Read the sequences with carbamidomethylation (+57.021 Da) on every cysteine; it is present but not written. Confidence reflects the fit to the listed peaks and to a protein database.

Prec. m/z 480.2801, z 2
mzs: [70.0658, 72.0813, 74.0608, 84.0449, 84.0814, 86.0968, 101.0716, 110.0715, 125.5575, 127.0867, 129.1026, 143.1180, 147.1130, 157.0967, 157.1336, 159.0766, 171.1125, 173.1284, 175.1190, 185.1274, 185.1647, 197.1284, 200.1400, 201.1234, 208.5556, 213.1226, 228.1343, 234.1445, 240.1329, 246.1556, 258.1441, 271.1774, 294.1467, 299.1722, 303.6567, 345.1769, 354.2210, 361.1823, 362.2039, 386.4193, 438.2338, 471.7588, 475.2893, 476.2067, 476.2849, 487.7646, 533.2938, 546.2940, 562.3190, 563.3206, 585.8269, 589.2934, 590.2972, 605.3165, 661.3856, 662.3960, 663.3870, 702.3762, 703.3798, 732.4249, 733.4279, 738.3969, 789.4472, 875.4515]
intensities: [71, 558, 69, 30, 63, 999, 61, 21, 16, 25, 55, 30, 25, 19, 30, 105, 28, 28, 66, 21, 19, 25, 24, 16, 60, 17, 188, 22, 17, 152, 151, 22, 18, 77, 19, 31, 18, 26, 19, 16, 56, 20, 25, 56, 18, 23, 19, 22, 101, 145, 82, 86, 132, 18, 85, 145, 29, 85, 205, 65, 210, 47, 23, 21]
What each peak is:
  147.11 y1
  234.14 y2
  362.20 y3
  475.29 y4
  562.32 y5
  661.39 y6
  732.42 y7
  228.13 b3
  299.17 b4
  129.10 y1-18
  345.18 y3-17
  200.14 a3
  271.18 a4
  143.12 int GI-28
  157.13 int IA-28
  171.11 int GI
  173.13 int SL-28
  185.13 int IA
  201.12 int SL
  72.08 imm(V)
  84.04 imm(Q-17)
  84.08 imm(K-17)
  86.10 imm(L/I)
  101.07 imm(Q)
Top candidate: GGIAVSLQSK, 99%
Formula: C41H74N12O14; Theoretical neutral mass: 958.5447 Da; Precursor error: +0.9 ppm; Explained intensity: 52%; Backbone bonds with an ion: 7 of 9; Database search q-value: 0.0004; Measured neutral mass: 958.546 Da; Residues whose order the peaks leave open: G1-I3
Probably mixed in: TGVLIDDAR, 2+, precursor 480.26. Ions: b2 159.08, y1 175.12, y2 246.16, b3 258.14, y3 361.18, y4 476.21, y5 589.29, y6 702.38

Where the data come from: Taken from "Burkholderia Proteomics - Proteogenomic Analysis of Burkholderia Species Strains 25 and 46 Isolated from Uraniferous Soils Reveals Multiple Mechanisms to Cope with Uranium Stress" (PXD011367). The material is from Burkholderia sp. H5.7(2011). Protein digestion was performed with trypsin. Measured on Q Exactive.